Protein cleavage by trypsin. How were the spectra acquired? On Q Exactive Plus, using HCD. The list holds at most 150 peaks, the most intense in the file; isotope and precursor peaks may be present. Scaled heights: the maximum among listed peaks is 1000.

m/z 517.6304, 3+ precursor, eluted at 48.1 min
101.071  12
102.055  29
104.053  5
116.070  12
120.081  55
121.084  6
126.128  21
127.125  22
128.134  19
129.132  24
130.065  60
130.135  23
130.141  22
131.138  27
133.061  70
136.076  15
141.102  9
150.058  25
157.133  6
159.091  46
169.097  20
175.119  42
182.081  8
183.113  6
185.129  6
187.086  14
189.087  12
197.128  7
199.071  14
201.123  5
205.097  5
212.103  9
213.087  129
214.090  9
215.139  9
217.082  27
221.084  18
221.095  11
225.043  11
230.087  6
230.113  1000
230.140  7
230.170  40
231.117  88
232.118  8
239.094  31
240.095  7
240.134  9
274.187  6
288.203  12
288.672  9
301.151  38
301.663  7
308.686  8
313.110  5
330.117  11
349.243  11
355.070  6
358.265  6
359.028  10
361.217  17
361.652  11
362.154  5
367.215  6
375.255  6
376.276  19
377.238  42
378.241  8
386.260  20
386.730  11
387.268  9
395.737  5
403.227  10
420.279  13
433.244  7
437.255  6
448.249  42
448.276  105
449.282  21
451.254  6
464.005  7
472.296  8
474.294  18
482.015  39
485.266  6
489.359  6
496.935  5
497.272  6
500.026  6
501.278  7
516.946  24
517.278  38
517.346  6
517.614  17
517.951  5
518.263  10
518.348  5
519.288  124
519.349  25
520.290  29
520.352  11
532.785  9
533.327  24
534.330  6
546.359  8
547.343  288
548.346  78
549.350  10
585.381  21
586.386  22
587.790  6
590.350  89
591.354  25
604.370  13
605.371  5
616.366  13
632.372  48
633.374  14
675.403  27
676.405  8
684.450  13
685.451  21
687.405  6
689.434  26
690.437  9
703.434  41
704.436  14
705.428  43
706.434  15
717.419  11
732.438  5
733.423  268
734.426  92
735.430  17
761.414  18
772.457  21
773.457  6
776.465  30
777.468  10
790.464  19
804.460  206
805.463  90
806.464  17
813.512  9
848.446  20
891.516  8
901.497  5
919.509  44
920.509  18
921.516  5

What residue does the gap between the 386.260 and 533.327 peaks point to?
The distance between the peaks is 147.067, which fits the residue mass of phenylalanine (F), 147.068.

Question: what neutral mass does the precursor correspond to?
1549.869 Da = 3 × (m/z − 1.00728).

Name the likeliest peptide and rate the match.
(+229.16)-GVFGLSEIASSVR (0.99)

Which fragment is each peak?
y1 (175.12), y2 (274.19), y3 (361.22), y4 (448.25), y5 (519.29), y6 (632.37), y7 (761.41), y8 (848.45), b2 (386.26), b3 (533.33), b4 (590.35), b5 (703.43), b6 (790.46), b7 (919.51), y5-H2O (501.28), b6-H2O (772.46), b7-H2O (901.50), a2 (358.27), a7 (891.52), imm E (102.06), imm F (120.08), cleaved tag (230.17), reporter (126.13), reporter (127.13), reporter (128.13), reporter (129.13), reporter (130.14), reporter (130.14), reporter (131.14), imm F isotope (121.08), y5 isotope (520.29), b3 isotope (534.33), b4 isotope (591.35), y6 isotope (633.37), b5 isotope (704.44), b6-H2O isotope (773.46), b7 isotope (920.51), b7 2nd isotope (921.52)